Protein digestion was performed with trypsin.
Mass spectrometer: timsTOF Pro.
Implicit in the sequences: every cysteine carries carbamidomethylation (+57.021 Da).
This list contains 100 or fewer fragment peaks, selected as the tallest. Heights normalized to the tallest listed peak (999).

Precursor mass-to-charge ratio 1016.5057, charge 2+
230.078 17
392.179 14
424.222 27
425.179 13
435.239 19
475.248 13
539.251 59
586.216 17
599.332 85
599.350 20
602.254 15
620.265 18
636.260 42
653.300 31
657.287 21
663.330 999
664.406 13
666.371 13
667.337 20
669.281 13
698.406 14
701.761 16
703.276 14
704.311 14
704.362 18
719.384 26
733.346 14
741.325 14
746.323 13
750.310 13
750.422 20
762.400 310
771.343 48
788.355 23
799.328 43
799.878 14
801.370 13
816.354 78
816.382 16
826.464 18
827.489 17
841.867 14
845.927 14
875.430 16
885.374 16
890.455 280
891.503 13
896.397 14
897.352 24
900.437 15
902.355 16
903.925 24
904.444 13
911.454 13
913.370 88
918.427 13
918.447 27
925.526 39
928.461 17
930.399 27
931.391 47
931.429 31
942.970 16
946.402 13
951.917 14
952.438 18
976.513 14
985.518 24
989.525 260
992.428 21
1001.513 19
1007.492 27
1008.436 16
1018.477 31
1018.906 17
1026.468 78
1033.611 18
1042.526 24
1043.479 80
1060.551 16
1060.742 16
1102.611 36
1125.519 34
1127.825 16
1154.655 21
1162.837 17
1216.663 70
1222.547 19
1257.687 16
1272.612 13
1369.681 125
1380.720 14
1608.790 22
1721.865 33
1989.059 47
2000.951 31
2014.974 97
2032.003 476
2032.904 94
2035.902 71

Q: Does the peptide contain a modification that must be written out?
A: Yes, this peptide carries oxidation on M14.

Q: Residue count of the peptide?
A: 16 residues long.

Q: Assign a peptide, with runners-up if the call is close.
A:
* FYIDNYNIVQVPMM(ox)LR (confidence 0.90)
* FYIDNYNIVQVPM(ox)MLR (confidence 0.05)
Too few site-determining ions to place the modification firmly.

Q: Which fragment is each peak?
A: DN internal at 230.078, YID internal at 392.179, b3 at 424.222, y3 at 435.239, b4 at 539.251, y5-CH4SO at 599.332, b5-NH3 at 636.260, b5 at 653.300, y5 at 663.330, y6-CH4SO at 698.406, y6 at 762.400, b6-NH3 at 799.328, b6 at 816.354, y7-CH4SO at 826.464, y7 at 890.455, b7-NH3 at 913.370, y8-CH4SO at 925.526, b7 at 930.399, y15 2+ at 942.970, y8 at 989.525, p-H2O 2+ at 1007.492, b8-NH3 at 1026.468, b8 at 1043.479, y9 at 1102.611, b9-NH3 at 1125.519, y10 at 1216.663, b11 at 1369.681, y13 at 1608.790, y14 at 1721.865, p at 2032.003